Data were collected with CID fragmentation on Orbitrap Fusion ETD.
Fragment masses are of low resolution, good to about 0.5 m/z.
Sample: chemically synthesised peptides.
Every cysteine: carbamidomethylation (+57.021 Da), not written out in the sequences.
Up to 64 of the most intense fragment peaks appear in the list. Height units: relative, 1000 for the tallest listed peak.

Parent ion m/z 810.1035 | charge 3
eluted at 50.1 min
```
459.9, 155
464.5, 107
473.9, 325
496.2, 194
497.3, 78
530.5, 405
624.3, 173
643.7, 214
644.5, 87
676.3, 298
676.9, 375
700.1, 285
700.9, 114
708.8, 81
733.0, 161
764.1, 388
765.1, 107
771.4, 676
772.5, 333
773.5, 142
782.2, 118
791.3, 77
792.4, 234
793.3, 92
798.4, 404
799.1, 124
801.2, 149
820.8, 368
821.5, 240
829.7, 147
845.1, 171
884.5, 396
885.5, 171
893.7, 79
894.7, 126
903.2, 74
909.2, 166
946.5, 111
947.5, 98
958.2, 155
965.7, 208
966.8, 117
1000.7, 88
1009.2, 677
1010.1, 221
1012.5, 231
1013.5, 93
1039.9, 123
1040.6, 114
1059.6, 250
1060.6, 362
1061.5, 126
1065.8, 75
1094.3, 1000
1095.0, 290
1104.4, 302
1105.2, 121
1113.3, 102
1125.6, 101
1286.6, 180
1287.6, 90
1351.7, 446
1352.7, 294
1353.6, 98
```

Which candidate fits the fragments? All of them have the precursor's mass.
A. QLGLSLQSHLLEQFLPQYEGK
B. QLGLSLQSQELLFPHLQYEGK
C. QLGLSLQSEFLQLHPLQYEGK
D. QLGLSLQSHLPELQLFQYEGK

Answer: D

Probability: 0.99
Matched peaks: y4 at 496.2 | y4 iso1 at 497.3 | b10-H2O 2+ at 530.5 | y5 at 624.3 | y11 2+ at 676.3 | b13-H2O 2+ at 700.1 | b13 2+ at 708.8 | y12 2+ at 733.0 | b14-H2O 2+ at 764.1 | y6 at 771.4 | y6 iso1 at 772.5 | b15 2+ at 829.7 | y14 2+ at 845.1 | y7 at 884.5 | y7 iso1 at 885.5 | b16 2+ at 903.2 | y15 2+ at 909.2 | b9-H2O at 946.5 | b17-H2O 2+ at 958.2 | y16 2+ at 965.7 | y17 2+ at 1009.2 | y8 at 1012.5 | y8 iso1 at 1013.5 | b10-H2O at 1059.6 | y18 2+ at 1065.8 | y19 2+ at 1094.3 | b19-H2O 2+ at 1104.4 | b19 2+ at 1113.3 | y9 at 1125.6 | y11 at 1351.7 | y11 iso1 at 1352.7